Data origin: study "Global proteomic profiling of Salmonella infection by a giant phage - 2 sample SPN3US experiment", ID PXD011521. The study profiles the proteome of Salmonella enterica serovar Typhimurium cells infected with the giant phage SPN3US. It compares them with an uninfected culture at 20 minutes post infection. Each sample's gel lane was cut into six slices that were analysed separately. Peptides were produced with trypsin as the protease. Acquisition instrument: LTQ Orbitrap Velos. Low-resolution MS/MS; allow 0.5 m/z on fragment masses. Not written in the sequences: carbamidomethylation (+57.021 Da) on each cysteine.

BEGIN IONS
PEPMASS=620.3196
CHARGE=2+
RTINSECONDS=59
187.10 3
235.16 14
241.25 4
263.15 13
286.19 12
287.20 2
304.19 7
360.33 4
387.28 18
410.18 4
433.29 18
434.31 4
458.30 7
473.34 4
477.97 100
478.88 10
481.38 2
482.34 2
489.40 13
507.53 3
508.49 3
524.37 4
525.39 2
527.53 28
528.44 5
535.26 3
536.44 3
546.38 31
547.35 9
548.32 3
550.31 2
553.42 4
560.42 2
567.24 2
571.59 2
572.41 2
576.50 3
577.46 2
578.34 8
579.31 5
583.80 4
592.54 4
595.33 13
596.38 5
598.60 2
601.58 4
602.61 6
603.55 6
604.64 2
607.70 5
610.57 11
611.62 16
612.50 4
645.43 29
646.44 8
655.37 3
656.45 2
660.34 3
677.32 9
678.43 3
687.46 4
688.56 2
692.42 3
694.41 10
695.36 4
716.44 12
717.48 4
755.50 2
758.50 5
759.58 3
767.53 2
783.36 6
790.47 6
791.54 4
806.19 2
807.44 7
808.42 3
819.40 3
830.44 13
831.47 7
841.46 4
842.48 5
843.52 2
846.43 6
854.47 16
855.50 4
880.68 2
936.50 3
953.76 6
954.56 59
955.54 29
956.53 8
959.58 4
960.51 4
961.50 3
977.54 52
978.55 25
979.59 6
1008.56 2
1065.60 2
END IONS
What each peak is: y2 +ER 304.19, y3 +E 433.29, y4 +L 546.38, y5 +V 645.43, y6 +A 716.44, y7 +N 830.44, y8 +F 977.54, y8++ 489.40, b2 +YV 263.15, b3 +F 410.18, b4 +N 524.37, b5 +A 595.33, b6 +V 694.41, b7 +L 807.44, b8 +E 936.50, b9 +E 1065.60, y2-H2O 286.19, y8-H2O 959.58, b5-NH3 578.34, b6-NH3 677.32, b7-NH3 790.47, a2 235.16, parent-H2O++ 611.62, y3 isotope 434.31, y4 isotope 547.35, b5 isotope 596.38, y5 isotope 646.44, b6-NH3 isotope 678.43, b6 isotope 695.36, y6 isotope 717.48, b7-NH3 isotope 791.54, b7 isotope 808.42, y7 isotope 831.47, y8 isotope 978.55
Top candidate: YVFNAVLEER (99%)
Elemental formula: C57H86N14O17 | Calculated mass: 1238.6295 Da | Matched intensity: 44% | Bond coverage: 8 of 9 | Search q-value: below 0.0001 | Measured neutral mass: 1238.625 Da